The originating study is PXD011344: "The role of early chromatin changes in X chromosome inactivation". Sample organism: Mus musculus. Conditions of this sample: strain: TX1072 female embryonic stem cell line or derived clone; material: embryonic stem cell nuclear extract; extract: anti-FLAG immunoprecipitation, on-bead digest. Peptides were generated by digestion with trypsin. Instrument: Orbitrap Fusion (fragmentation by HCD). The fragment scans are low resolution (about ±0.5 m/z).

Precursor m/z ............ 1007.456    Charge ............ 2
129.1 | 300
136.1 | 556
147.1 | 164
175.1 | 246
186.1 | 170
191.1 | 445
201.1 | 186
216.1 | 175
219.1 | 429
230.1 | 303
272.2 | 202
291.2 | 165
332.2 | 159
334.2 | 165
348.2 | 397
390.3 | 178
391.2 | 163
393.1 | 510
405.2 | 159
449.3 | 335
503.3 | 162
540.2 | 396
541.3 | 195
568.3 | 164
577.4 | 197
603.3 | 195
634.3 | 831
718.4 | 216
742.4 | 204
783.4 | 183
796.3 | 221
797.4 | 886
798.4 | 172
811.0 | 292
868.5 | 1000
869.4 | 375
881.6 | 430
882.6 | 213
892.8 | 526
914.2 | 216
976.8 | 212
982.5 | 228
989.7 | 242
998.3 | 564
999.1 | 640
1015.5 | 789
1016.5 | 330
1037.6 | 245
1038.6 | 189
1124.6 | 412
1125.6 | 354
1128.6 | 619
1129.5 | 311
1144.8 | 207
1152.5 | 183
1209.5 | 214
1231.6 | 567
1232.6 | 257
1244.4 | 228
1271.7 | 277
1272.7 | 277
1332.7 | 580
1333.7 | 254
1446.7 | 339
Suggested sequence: AFEGYNTCLFAYGQTGSGK [99%]
Modifications: none
Chemical formula: C90H128N22O29S
Backbone bonds with an ion: 14 of 18
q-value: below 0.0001
From protein: Kinesin-like protein KIF14 (Kif14, L0N7N1)
Residues: 470-488
Species: Mus musculus
Precursor neutral mass: 2012.897 Da
Stretches of unproven order: A1-F2, E3-G4, T15-G16, S17-G18
Labelled peaks: 147.1 (y1), 291.2 (y3), 449.3 (y5), 577.4 (y6), 634.3 (y7), 797.4 (y8), 868.5 (y9), 1015.5 (y10), 1128.6 (y11), 1231.6 (y12), 1332.7 (y13), 1446.7 (y14), 219.1 (b2), 405.2 (b4), 568.3 (b5), 783.4 (b7), 129.1 (y1-H2O), 186.1 (y2-H2O), 796.3 (y15-H2O(2+)), 201.1 (b2-H2O), 191.1 (a2), 348.2 (y4 or b3), 998.3 (p-H2O(2+)), 136.1 (imm Y), 798.4 (y8+i), 869.4 (y9+i), 1016.5 (y10+i), 1129.5 (y11+i), 1232.6 (y12+i), 1333.7 (y13+i)